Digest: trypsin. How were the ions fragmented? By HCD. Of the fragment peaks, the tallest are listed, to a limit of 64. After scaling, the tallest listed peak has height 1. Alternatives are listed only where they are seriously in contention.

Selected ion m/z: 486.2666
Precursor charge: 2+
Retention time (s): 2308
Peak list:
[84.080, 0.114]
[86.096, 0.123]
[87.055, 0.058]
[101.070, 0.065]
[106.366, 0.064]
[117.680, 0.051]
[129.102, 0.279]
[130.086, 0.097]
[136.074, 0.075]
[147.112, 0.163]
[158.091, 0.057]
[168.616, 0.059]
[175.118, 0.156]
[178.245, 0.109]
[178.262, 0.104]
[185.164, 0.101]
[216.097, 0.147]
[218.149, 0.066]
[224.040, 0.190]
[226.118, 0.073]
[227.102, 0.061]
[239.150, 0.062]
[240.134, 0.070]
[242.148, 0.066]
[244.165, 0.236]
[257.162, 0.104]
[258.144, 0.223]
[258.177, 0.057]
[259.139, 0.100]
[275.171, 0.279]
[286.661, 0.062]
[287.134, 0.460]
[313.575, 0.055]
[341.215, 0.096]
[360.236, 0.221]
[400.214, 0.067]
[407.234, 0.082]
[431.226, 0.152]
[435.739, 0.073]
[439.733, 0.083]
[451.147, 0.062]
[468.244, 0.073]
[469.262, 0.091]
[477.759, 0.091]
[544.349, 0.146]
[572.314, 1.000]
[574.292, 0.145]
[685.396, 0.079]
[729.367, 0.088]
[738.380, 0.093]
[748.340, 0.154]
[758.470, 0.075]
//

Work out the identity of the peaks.
y1+ +R: 175.12
y3+ +KG: 360.24
y5+ +PD: 572.31
y5++: 286.66
y6+ +I: 685.40
y8++ +GA: 407.23
y9++ +G: 435.74
b3+ +TGG: 216.10
b4+ +A: 287.13
b5+ +I: 400.21
y1-NH3+: 158.09
a4+: 259.14
precursor-NH3++: 477.76
internal GAI: 242.15
imm. K-NH3: 84.08
imm. L/I: 86.10

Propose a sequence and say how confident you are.
1) TGGAIPDKGR: confident, 99%

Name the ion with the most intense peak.
The signal at m/z 572.314 corresponds to y5+, namely the last 5 residues (PDKGR), charge 1+.

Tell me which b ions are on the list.
b3, b4 and b5.

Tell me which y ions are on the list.
y1, y3, y5, y6, y8 and y9.

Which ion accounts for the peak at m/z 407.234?
The ion y8++ accounts for m/z 407.234: the last 8 residues (GAIPDKGR), charge 2+.